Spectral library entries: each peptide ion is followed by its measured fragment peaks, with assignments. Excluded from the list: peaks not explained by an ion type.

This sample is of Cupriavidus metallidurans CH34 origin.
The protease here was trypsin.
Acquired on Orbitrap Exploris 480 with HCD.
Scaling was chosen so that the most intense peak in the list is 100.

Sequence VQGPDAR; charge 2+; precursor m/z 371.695
84.0444: 7 <imm. Q-NH3>; 101.0706: 7 <imm. Q>; 112.0872: 9 <imm. R-NH3>; 158.0925: 13 <y1-NH3+>; 175.1187: 34 <y1+>; 211.1081: 18 <b2-NH3+>;
228.1338: 21 <b2+>; 229.6218: 18 <y4++>; 246.1554: 99 <y2+>; 313.1550: 17 <y6-H2O++>; 361.1844: 8 <y3+>; 441.2096: 5 <y4-NH3+>;
458.2356: 14 <y4+>; 498.2295: 9 <y5-NH3+>; 515.2564: 100 <y5+>; 626.2824: 22 <y6-NH3+>; 643.3113: 12 <y6+>
Assignment confidence: very high

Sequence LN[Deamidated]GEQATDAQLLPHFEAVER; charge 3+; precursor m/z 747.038
159.0766: 6 <GE-CO internal>; 173.0553: 4 <N[Deamidated]G internal>; 175.1186: 10 <y1+>; 187.0712: 10 <GE internal>; 200.1031: 6 <QA internal>; 201.1234: 14 <a2+>;
217.0814: 3 <TD internal>; 229.1182: 13 <b2+>; 235.1182: 7 <PH internal>; 242.1503: 5 <QL internal>; 284.0866: 3 <N[Deamidated]GE-H2O internal>; 286.1396: 9 <b3+>;
288.1197: 4 <ATD internal>; 302.0977: 7 <N[Deamidated]GE internal>; 313.1869: 4 <AQL internal>; 315.1296: 11 <GEQ internal>; 387.1861: 4 <a4+>; 415.1809: 4 <b4+>;
416.1785: 6 <QATD internal>; 430.1565: 4 <N[Deamidated]GEQ internal>; 444.2231: 9 <y7++>; 474.2696: 8 <y4+>; 492.7479: 18 <y8++>; 549.2867: 4 <y9++>;
603.3115: 4 <y5+>; 661.3499: 3 <y11-NH3++>; 705.3765: 3 <y12++>; 750.3806: 13 <y6+>; 813.4120: 5 <y14++>; 887.4374: 9 <y7+>;
966.4827: 3 <y8-H2O+>; 984.4883: 100 <y8+>; 1097.5776: 18 <y9+>; 1210.6545: 13 <y10+>; 1338.7037: 5 <y11+>; 1524.7775: 4 <y13+>;
1625.8008: 3 <y14+>
Assignment confidence: very high